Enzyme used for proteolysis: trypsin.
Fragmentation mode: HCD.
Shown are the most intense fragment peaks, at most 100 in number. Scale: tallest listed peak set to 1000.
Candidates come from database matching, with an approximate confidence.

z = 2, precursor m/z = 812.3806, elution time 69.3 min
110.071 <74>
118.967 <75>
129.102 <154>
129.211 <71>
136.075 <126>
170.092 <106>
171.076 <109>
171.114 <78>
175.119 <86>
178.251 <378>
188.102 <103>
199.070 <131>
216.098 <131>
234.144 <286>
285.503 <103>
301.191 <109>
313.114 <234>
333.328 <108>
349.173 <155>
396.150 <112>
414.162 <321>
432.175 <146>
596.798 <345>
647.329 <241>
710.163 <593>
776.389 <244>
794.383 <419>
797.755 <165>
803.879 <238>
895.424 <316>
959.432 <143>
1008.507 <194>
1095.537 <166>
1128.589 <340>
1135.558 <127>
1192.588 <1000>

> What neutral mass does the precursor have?
The expression (m/z − 1.00728) × 2 evaluates to 1622.747 Da.

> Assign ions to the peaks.
234.144 -> y2, 349.173 -> y3, 647.329 -> y6, 794.383 -> y7, 895.424 -> y8, 1008.507 -> y9, 1095.537 -> y10, 1192.588 -> y11, 596.798 -> y11++, 432.175 -> b4, 129.102 -> y1-H2O, 1128.589 -> y11-CH4SO, 199.070 -> b2-H2O, 313.114 -> b3-H2O, 414.162 -> b4-H2O, 959.432 -> b9-H2O, 803.879 -> precursor-NH3++, 188.102 -> internal NT-CO, 216.098 -> internal NT

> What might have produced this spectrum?
ESNTPSLTM(ox)NALDSK
How sure: 0.99

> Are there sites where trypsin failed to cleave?
No missed sites.

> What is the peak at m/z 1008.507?
m/z 1008.507 represents y9, namely the last 9 residues (LTMNALDSK), charge 1+.

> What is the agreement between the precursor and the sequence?
The error is +0.5 ppm relative to the theoretical m/z of 812.3802.

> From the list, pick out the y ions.
y2, y3, y6, y7, y8, y9, y10 and y11.